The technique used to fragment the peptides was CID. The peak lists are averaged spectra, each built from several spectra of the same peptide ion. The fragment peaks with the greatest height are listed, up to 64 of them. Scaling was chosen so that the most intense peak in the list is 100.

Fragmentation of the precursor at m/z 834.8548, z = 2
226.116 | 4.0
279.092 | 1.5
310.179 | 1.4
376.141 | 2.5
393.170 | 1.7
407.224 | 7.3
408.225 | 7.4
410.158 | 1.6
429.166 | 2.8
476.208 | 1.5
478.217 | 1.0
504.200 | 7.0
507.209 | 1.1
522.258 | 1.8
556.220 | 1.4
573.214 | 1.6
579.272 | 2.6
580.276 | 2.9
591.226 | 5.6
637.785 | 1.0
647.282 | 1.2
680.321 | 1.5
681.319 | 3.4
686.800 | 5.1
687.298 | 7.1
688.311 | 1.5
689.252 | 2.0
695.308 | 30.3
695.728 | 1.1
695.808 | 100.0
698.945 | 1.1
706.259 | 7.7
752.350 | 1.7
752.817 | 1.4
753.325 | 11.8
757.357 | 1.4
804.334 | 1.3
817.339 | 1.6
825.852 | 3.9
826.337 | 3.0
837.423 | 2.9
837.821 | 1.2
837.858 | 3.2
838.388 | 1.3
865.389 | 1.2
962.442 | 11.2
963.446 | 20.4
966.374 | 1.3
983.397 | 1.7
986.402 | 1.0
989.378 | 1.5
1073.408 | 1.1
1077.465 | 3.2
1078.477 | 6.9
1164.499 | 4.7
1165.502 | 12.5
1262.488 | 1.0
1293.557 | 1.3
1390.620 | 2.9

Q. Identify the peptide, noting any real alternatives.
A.
1) YDPQSDPN(+0.98)ATGDPYK 0.99

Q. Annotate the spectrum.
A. 226.116 = internal PQ; 279.092 = b2; 310.179 = y2; 376.141 = b3; 407.224 = y3; 476.208 = a4; 504.200 = b4; 522.258 = y4; 573.214 = b5-H2O; 579.272 = y5; 591.226 = b5; 647.282 = y12(2+); 680.321 = y6; 686.800 = y13-H2O(2+); 687.298 = y13-NH3(2+); 689.252 = b6-NH3; 695.808 = y13(2+); 706.259 = b6; 753.325 = y14(2+); 825.852 = precursor-H2O(2+); 826.337 = precursor-NH3(2+); 963.446 = y9; 989.378 = b9; 1073.408 = b10-NH3; 1078.477 = y10; 1165.502 = y11; 1262.488 = b12; 1293.557 = y12; 1390.620 = y13

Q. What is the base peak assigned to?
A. At m/z 695.808 the ion is y13(2+), which denotes the last 13 residues (PQSDPNATGDPYK), charge 2+.

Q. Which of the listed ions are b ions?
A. b2, b3, b4, b5, b6, b9 and b12.

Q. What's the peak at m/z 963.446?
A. m/z 963.446 is assigned as y9, that is, the last 9 residues (PNATGDPYK), charge 1+.